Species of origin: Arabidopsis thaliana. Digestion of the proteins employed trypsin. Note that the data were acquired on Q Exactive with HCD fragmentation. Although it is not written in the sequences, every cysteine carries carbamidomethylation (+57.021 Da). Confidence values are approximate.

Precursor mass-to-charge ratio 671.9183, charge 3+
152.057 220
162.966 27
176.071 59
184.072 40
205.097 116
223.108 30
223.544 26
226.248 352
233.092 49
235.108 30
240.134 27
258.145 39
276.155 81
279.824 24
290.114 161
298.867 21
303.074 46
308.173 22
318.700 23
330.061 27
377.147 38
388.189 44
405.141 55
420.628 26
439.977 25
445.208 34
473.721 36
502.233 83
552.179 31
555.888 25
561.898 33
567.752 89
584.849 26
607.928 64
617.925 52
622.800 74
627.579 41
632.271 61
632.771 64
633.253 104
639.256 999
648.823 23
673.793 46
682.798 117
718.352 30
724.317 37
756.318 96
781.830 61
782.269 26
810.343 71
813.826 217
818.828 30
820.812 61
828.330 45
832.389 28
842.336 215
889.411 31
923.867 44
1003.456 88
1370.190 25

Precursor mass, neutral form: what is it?
M = (m/z − 1.00728) × 3 = 2012.733 Da.

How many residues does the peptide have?
It contains 20 residues.

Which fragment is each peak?
233.092	b2-H3PO4
258.145	y2-H2O
276.155	y2
290.114	b3-H3PO4
303.074	a2
388.189	y8^2
405.141	b4-H3PO4
445.208	y10^2
473.721	y11^2
502.233	y12^2
552.179	b5-H3PO4
561.898	y18^3
567.752	y13^2
632.271	y14^2
632.771	y14^2 iso1
639.256	precursor-H3PO4^3
673.793	y15-H2O^2
682.798	y15^2
718.352	y7
724.317	y16-CH4SO^2
756.318	y16^2
781.830	y17-CH4SO^2
782.269	b7-H3PO4
810.343	y18-CH4SO^2
813.826	y17^2
820.812	b18-H3PO4^2
832.389	y9
842.336	y18^2
889.411	y10
923.867	y19^2
1003.456	y12

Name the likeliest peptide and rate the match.
1) S[Phospho]YGDM[Oxidation]TEMGGGGGGGGRDEK	0.99